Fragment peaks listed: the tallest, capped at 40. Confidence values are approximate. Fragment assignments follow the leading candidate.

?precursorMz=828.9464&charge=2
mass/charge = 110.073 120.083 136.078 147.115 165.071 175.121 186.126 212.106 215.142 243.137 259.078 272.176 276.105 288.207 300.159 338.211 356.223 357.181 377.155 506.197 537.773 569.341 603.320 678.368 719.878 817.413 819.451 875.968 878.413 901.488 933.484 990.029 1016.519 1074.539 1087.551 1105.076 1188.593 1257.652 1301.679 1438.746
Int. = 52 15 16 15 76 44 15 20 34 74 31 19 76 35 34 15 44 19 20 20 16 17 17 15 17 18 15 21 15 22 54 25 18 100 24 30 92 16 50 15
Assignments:
y1+: 175.121
y2+: 288.207
y7+: 878.413
y9+: 1074.539
y9++: 537.773
y10+: 1188.593
y11+: 1301.679
b2+: 243.137
b3+: 356.223
b3-H2O+: 338.211
a2+: 215.142
Proposed peptides: {"ELILNPVNTEMDIR": 0.90}
PTMs: none | Elemental formula: C71H121N19O24S | Mass error: +13.9 ppm | From protein: Thymidylate kinase (tmk, A0AAW9JV13) | Position in protein: 52-65 | Species: Carnobacterium maltaromaticum | Observed mass: 1655.878 Da

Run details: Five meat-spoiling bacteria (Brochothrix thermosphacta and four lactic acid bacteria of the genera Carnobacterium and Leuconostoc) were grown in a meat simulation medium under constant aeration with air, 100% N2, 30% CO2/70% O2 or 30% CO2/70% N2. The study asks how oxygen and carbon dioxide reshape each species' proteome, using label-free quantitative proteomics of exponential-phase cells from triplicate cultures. The protease used was trypsin. The instrument in this experiment was Q Exactive HF-X; ions were fragmented by HCD.